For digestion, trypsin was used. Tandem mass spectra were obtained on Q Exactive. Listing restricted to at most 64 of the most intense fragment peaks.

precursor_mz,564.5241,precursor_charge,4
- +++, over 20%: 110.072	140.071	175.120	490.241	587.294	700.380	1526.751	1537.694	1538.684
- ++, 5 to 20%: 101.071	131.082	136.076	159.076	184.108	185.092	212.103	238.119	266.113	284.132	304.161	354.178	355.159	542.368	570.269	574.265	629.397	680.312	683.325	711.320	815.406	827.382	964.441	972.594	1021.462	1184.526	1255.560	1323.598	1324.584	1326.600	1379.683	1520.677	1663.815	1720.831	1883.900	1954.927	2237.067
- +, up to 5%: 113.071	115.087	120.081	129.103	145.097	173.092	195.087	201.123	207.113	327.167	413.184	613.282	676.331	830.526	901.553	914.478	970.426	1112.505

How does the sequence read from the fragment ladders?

At charge 4+, a precursor m/z of 564.5241 gives a neutral mass of 2254.067 Da.

Stepping through the y ions from the C-terminus, beginning from water plus a proton (19.018):
y1 175.120: +156.102 = R
y2 304.161: +129.041 = E
y3 490.241: +186.080 = W
y4 587.294: +97.053 = P
y5 700.380: +113.086 = L/I
y6 815.406: +115.026 = D
y7 914.478: +99.072 = V
y ion 1379.683: +465.205 = a gap, not read here
y ion 1526.751: +147.068 = F
y ion 1663.815: +137.064 = H
y ion 1720.831: +57.016 = G
y ion 1883.900: +163.069 = Y
y ion 1954.927: +71.027 = A
Subtracting the last y ion from MH+: 300.15 = a gap, not read here

Partial sequence: [300.15 Da]AYGHF[465.205 Da]VDLPWER. Read L as L or I.

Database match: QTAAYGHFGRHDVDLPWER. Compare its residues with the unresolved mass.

300.15 = QTA (calculated 300.143)
465.205 = GRHD (calculated 465.208)
The whole peptide comes to 2254.067 Da, against 2254.067 measured.

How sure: confident
Matched peaks: 175.120: y1; 304.161: y2; 490.241: y3; 587.294: y4; 700.380: y5; 815.406: y6; 914.478: y7; 1379.683: y11; 1526.751: y12; 1663.815: y13; 1720.831: y14; 1883.900: y15; 1954.927: y16; 570.269: y4-NH3; 212.103: b2-H2O; 354.178: b4-H2O; 355.159: b4-NH3; 574.265: b6-H2O; 711.320: b7-H2O; 1323.598: b12-H2O; 1324.584: b12-NH3; 1537.694: b14-H2O; 1538.684: b14-NH3; 101.071: a1; 145.097: int(TA-CO); 173.092: int(TA); 195.087: int(GH); 413.184: int(PWE); 110.072: immonium H; 120.081: immonium F; 136.076: immonium Y